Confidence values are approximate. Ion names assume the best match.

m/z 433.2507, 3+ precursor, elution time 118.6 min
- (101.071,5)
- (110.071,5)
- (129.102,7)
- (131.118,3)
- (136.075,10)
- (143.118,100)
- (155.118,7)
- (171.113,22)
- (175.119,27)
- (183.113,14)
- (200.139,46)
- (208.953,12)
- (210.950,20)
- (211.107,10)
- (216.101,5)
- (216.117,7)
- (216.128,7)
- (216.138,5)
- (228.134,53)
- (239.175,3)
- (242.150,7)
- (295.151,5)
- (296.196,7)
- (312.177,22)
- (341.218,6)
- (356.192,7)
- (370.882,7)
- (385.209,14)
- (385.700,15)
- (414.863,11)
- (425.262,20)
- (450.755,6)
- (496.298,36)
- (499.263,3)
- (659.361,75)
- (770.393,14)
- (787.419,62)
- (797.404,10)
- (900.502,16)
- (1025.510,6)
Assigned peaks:
175.119: y1
312.177: y2
425.262: y3
496.298: y4
659.361: y5
787.419: y6
900.502: y7
450.755: y7^2
171.113: b2
295.151: y2-NH3
770.393: y6-NH3
385.700: y6-NH3^2
499.263: y8-NH3^2
143.118: a2
200.139: internal LN-CO
228.134: internal LN
242.150: internal IQ
341.218: internal LLN
356.192: internal NIQ
101.071: imm. Q
110.071: imm. H
136.075: imm. Y
Match: GLLNIQYALHR (prob. 99%)
Formula: C59H96N18O15
Calculated monoisotopic mass: 1296.7303 Da
Error: +0.0 ppm
Matched intensity: 78%
Backbone bonds with an ion: 8 of 10
Source protein: Carbamoyl phosphate synthase large chain (carB, B9L7I5)
Location: 817-827
Residues the ladder does not order: G1-L2, L3-N4

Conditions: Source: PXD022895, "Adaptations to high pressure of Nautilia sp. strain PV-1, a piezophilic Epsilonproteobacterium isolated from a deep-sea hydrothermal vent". Organism(s): Nautilia sp. PV-1. Conditions of this sample: strain: PV-1; material: cells; genome: NZ_CP026530. Digestion: trypsin. Analysis was carried out on Q Exactive HF.